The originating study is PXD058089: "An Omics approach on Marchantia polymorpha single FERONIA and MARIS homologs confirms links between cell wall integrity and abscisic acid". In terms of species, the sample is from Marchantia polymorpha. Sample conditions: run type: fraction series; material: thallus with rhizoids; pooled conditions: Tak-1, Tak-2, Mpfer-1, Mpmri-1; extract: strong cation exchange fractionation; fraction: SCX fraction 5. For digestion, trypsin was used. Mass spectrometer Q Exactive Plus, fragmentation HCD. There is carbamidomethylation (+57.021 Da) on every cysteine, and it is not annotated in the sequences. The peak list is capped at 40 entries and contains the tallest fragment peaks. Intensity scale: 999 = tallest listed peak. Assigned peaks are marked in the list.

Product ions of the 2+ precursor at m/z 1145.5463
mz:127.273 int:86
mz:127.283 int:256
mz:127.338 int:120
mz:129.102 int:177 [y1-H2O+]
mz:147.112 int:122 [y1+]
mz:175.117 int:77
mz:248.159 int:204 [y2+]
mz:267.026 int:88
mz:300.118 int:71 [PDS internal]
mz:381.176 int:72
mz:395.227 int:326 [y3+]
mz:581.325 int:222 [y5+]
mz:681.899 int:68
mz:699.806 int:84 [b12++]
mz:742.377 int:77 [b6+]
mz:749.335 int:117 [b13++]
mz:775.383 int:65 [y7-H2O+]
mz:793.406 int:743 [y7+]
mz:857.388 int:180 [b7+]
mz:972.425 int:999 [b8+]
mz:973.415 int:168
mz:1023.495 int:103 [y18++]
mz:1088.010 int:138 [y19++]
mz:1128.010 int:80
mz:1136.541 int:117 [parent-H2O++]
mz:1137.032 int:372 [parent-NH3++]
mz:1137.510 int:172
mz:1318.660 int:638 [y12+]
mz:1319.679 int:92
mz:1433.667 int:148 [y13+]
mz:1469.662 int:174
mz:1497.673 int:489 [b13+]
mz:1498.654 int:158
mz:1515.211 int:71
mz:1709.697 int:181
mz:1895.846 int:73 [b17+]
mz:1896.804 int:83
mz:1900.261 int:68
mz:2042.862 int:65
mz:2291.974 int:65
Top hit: DEIVREDDPTNNVPDSVFTK
Estimated confidence: confident
Chemical formula: C97H152N26O38; Calculated mass: 2289.0761 Da; Precursor mass error: +0.9 ppm; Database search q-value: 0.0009